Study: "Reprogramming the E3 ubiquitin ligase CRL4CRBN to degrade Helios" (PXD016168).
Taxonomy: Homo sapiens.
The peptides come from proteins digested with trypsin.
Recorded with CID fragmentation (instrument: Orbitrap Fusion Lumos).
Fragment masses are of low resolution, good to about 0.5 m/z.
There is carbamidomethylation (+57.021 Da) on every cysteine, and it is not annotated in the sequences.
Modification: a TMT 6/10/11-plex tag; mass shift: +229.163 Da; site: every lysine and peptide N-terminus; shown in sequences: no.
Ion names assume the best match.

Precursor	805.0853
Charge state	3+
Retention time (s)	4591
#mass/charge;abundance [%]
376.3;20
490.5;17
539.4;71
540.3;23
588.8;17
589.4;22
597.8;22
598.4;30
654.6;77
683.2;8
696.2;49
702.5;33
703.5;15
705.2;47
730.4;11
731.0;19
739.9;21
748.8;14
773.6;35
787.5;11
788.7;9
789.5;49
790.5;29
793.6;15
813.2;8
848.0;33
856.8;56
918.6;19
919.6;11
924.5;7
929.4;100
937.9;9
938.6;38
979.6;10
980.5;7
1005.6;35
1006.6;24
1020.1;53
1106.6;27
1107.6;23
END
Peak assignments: 376.3 = y1, 539.4 = y2, 702.5 = y3, 789.5 = y4, 918.6 = y5, 1005.6 = y6, 1106.6 = y7, 924.5 = y14 2+, 979.6 = b7, 490.5 = b7 2+, 597.8 = b9 2+, 654.6 = b10 2+, 748.8 = b12 2+, 813.2 = b13 2+, 856.8 = b14 2+, 937.9 = b15 2+, 588.8 = b9-H2O 2+, 705.2 = b11 2+ or y16 3+, 540.3 = y2 isotope, 703.5 = y3 isotope, 790.5 = y4 isotope, 919.6 = y5 isotope, 980.5 = b7 isotope, 1006.6 = y6 isotope, 1107.6 = y7 isotope
Proposed peptides:
* AHQGNLESQLTSESYYK - 99%
Mods: only the fixed ones | Chemical formula: C100[13C]8H167N25[15N]2O35 | Calculated monoisotopic mass: 2412.2327 Da | Cleavages seen: 10 of 16 | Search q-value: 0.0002 | Source protein: 52 kDa repressor of the inhibitor of the protein kinase (THAP12, O43422) | Residues: 559-575 | Species: Homo sapiens | Observed mass: 2412.234 Da